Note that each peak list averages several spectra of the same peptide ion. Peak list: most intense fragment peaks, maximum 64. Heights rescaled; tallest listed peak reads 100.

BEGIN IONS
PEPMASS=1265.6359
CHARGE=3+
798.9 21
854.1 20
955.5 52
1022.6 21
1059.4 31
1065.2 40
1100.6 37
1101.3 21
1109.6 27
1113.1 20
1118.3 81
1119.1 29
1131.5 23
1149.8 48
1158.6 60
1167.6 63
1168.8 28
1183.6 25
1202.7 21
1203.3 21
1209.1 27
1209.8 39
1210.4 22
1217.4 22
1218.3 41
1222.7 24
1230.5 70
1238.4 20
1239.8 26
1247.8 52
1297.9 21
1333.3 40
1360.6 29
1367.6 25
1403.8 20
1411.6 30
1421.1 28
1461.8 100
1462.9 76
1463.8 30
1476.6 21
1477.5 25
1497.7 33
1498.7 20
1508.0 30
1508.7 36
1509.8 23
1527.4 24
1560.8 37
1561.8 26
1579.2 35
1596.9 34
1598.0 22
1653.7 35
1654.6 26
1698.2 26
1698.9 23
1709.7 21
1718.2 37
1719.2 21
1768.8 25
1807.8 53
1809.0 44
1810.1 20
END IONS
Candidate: ESLEQRPDVEQADVSITEAHVTGTASAEQLIETIK
Probability: 90%
PTMs: none; Monoisotopic mass: 3793.8858 Da; Bonds covered: 16 of 34; Taxon: Escherichia coli; Residues the ladder does not order: S2-E4, Q5-D8, V9-E10, Q11-D13, S15-H20, G23-T24, S26-A27, Q29-L30, T33-K35
Peak labels:
1461.8: y14
1118.3: b20^2
1462.9: y14 iso1
1167.6: b21^2
1158.6: b21-H2O^2
955.5: b8
1149.8: y22^2
1218.3: b22^2
1065.2: b30^3
1560.8: y15
1718.2: b32^2
1653.7: b31^2
1596.9: b30^2
1497.7: b13
1411.6: b27^2
1360.6: y13
1421.1: y27^2
1209.1: b22-H2O^2
1561.8: y15 iso1
1183.6: b10
1222.7: y34^3
1131.5: y10
798.9: b14^2
1202.7: y11
1476.6: b28^2
1498.7: b13 iso1
1113.1: y31^3

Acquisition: The sample material stems from Escherichia coli. How were the ions fragmented? By CID. Fragment tolerance: 0.5 m/z.